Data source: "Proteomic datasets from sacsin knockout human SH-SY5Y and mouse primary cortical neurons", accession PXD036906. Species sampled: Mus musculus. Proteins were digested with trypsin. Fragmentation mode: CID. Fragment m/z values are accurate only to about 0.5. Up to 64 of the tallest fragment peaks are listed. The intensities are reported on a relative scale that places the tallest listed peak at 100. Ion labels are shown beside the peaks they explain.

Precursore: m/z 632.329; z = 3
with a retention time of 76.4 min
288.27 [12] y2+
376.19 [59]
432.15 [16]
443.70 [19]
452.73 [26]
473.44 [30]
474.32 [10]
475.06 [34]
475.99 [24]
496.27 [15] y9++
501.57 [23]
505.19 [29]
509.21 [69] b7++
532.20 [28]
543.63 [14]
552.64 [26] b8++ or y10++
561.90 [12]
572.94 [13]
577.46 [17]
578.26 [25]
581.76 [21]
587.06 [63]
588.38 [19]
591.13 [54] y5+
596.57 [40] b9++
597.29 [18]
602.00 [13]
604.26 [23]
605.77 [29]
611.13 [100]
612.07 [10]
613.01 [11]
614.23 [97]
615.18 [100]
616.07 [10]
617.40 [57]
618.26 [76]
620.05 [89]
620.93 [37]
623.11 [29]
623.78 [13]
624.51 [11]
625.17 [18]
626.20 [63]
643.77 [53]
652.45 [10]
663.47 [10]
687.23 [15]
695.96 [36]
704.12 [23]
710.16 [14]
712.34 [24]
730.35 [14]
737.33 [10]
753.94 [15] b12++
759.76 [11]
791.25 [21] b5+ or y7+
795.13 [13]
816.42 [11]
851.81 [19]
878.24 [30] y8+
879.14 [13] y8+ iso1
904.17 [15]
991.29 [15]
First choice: [+229.1629]-DGQC[+57.0215]TLISSLDSTLR (probable)
Theoretical neutral mass: 1893.9669 Da
Explained intensity: 16%
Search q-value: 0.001
Organism: Mus musculus
Precursor neutral mass: 1893.965 Da
Residues the ladder does not order: D1-L6, D11-S12, L14-R15